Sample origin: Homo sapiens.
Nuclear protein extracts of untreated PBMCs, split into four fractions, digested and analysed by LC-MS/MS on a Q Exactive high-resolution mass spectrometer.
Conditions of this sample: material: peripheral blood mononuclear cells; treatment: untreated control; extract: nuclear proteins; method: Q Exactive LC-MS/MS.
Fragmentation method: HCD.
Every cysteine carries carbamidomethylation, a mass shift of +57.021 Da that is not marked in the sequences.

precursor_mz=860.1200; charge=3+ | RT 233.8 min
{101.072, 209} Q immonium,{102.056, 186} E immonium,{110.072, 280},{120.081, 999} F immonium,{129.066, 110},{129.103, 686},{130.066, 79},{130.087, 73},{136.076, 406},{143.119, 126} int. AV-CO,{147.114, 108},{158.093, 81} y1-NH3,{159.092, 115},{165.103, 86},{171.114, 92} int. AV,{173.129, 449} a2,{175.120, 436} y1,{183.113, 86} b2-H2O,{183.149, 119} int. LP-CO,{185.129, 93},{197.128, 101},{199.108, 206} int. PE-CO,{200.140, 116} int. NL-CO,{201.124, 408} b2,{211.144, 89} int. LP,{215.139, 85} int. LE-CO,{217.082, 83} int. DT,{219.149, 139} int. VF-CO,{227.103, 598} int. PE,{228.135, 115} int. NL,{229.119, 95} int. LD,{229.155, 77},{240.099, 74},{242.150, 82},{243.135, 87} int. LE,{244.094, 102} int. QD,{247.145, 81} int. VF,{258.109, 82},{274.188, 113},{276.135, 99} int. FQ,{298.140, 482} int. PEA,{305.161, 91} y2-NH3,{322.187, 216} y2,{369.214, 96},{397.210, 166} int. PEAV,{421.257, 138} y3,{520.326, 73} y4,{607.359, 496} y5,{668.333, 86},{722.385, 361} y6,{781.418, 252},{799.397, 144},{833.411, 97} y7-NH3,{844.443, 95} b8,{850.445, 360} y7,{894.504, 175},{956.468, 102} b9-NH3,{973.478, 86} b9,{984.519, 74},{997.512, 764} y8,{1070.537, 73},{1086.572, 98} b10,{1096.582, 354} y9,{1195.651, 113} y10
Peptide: SLLDTSNLELPEAVVFQDSVVFR
P(correct): 99%
Mods: none; Elemental formula: C116H184N28O38; Precursor mass error: +2.1 ppm; Matched intensity: 73%; Bonds covered: 14 of 22; Protein: Protein-arginine deiminase type-4 (PADI4, Q9UM07); Position in protein: 270-292; Order not fixed by the main ion series: S1-L2, L3-L8, P11-A13